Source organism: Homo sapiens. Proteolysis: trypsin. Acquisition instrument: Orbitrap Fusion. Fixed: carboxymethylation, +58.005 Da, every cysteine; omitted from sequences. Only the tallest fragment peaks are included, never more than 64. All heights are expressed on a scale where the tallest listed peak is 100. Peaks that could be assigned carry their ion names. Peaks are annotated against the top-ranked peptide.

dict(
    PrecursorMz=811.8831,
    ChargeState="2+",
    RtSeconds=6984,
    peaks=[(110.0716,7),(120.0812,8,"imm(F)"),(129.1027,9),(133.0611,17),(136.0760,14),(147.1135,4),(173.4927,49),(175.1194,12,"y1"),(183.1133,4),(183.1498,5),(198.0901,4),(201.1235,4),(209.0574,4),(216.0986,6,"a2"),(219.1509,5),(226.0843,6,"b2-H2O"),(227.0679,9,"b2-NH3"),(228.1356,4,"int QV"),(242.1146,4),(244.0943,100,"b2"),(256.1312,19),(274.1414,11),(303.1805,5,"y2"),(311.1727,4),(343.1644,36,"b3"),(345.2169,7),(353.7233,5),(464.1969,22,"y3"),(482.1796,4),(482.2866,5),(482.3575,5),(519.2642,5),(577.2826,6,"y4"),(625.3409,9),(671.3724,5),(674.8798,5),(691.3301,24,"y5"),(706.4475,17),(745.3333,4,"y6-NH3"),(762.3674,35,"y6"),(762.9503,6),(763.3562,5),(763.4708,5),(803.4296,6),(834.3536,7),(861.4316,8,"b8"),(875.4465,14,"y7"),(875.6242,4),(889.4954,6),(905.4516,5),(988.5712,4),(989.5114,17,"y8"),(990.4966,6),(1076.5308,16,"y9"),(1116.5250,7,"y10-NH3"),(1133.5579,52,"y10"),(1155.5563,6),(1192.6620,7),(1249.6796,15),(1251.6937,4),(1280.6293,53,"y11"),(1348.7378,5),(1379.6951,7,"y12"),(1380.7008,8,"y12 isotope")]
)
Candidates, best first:
  DQVFGSNLANLCQR: high
Molecular formula: C67H107N21O24S
Theoretical neutral mass: 1621.7519 Da
Precursor mass error: -0.1 ppm
Share of listed intensity explained: 59%
Protein: Rho GTPase-activating protein 12 (ARHGAP12, Q8IWW6)
Location: 651-664
Organism: Homo sapiens
Neutral mass: 1621.752 Da
Stretches of unproven order: D1-Q2